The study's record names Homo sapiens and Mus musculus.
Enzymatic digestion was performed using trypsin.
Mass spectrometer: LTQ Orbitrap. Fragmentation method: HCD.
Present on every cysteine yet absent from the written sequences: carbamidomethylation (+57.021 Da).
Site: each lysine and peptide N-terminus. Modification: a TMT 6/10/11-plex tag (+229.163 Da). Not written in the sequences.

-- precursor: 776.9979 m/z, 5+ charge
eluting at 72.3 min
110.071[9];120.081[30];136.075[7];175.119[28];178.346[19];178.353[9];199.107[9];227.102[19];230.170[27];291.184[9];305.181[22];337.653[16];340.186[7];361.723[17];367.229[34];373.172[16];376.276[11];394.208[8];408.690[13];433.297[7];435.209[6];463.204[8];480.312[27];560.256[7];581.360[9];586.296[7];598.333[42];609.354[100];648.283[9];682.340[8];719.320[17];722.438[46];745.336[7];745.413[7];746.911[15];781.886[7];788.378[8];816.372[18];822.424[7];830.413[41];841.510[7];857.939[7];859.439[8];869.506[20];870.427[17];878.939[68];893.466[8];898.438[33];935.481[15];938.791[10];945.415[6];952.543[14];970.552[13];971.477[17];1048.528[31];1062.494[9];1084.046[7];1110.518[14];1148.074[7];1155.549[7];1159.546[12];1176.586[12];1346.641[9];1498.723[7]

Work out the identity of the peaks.
110.071 imm. H; 120.081 imm. F; 136.075 imm. Y; 175.119 y1; 199.107 int TP; 227.102 int PE; 230.170 tag ion; 305.181 b3++; 340.186 int PEL; 361.723 b4++; 367.229 b1; 394.208 int PPAQ; 463.204 int PGGGGH; 480.312 b2; 581.360 a3; 586.296 y16+++; 598.333 y4; 609.354 b3; 682.340 y12++; 722.438 b4; 781.886 y14++; 822.424 b15++; 830.413 y15++; 841.510 a5; 857.939 b16++; 869.506 b5; 870.427 y16-NH3++; 878.939 y16++; 893.466 b17++; 898.438 y8; 935.481 y17++; 938.791 y29+++; 952.543 b6-H2O; 970.552 b6; 1048.528 y19++; 1084.046 y20++; 1110.518 y10; 1148.074 y22++; 1176.586 y23++; 1346.641 y12-NH3

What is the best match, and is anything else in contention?
HLEIFTPPGGGGHGGAAPELPPAQPRPDAGGDFYLR
Estimated probability: 99%

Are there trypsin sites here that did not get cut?
None present.

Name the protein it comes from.
Forkhead box protein K2 (FOXK2, Q01167, Homo sapiens), residues 79 to 114.